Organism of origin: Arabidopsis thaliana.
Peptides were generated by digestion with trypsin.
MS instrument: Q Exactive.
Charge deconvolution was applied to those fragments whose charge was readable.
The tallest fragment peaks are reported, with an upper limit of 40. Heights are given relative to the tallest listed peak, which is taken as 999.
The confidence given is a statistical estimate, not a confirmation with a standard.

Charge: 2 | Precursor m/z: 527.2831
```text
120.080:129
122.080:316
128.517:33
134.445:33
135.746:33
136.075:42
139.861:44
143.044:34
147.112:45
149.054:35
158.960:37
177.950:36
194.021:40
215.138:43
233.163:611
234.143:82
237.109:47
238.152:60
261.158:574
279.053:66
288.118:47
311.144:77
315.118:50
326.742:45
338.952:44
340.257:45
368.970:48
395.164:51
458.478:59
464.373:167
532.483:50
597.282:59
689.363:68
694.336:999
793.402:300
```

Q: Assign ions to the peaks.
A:
ion	m/z
imm F	120.080
y1	147.112
a2	233.163
y2	234.143
b2	261.158
y5	597.282
y6	694.336
y7	793.402

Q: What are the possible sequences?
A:
#1 LFVPSEFSK: very high, 99%